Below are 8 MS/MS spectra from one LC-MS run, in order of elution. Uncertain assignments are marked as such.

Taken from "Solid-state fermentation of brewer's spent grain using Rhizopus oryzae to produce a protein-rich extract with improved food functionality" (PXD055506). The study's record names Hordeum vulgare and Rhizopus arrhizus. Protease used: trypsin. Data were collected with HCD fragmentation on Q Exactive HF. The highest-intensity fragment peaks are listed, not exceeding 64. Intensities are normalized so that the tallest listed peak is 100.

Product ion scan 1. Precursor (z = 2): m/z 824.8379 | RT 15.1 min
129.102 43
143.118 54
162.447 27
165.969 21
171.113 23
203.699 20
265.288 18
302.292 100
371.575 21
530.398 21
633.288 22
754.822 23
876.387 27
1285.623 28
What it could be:
  GIEDDENNEQENSR: weak
Observed mass: 1647.661 Da
Fragment assignments:
y5	633.288
y7	876.387
b2	171.113
a2	143.118

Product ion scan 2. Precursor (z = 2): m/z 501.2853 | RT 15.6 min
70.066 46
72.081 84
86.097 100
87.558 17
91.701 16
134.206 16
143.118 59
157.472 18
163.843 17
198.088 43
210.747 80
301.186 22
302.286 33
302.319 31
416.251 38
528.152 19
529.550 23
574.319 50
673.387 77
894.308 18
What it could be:
  GTGIVASPTAK: strong
Observed mass: 1000.556 Da
Fragment assignments:
y4	416.251
y6	574.319
y7	673.387
y3-H2O	301.186
b3-H2O	198.088
imm. P	70.066
imm. V	72.081
imm. L/I	86.097

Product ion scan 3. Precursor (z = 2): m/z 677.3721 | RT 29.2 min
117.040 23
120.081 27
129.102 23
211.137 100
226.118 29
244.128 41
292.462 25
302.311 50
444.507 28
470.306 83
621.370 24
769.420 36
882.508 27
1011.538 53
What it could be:
  VSGVEISPDPVVR: strong
Observed mass: 1352.730 Da
Fragment assignments:
y4	470.306
y8	882.508
y9	1011.538
b3	244.128
b8	769.420
b3-H2O	226.118

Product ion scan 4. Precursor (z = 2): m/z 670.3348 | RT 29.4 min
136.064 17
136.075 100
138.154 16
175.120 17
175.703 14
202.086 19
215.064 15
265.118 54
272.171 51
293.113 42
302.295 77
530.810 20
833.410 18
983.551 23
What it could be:
  YETLTDM(ox)VVPR: strong
Observed mass: 1338.655 Da
Fragment assignments:
y1	175.120
y2	272.171
y7	833.410
b2	293.113
y9-CH4SO	983.551
a2	265.118
imm. Y	136.075

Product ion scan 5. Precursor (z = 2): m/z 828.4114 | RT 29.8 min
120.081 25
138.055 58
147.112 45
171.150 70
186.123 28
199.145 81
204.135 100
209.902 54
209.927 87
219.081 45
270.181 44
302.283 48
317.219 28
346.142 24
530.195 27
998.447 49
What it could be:
  VVAM(ox)LQNDM(ox)TGFIGK: strong
Observed mass: 1654.808 Da
Fragment assignments:
y1	147.112
y2	204.135
y3	317.219
y9	998.447
b2	199.145
b3	270.181
y2-H2O	186.123
a2	171.150
internal AM(ox)	219.081
imm. F	120.081

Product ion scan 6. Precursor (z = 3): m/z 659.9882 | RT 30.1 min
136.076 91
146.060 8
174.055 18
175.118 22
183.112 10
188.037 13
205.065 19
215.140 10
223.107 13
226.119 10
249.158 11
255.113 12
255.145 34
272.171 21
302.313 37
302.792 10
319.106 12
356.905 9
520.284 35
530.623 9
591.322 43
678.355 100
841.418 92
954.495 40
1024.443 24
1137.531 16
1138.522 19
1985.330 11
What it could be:
  GM(ox)NPEHQTLLYSATFPR: very strong
Observed mass: 1976.943 Da
Fragment assignments:
y1	175.118
y2	272.171
y4	520.284
y5	591.322
y6	678.355
y7	841.418
y8	954.495
b2	205.065
b3	319.106
b9	1024.443
b10	1137.531
y2-NH3	255.145
internal TL	215.140
imm. Y	136.076

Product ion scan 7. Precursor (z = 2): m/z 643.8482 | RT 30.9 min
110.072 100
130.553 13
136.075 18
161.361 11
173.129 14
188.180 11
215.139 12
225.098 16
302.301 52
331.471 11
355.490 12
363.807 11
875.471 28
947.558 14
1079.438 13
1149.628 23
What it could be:
  HSDIVYNLIGR: strong
Observed mass: 1285.682 Da
Fragment assignments:
y8	947.558
y10	1149.628
b2	225.098
imm. H	110.072
imm. Y	136.075

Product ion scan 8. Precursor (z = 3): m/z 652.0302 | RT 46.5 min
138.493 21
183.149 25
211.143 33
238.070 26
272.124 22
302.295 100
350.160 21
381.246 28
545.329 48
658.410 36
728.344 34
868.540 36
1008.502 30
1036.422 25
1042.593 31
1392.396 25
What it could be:
  VPATETEAISSPLLGIVEK: weak
Observed mass: 1953.069 Da
Fragment assignments:
y5	545.329
y6	658.410
y8	868.540
b7	728.344
internal SSP	272.124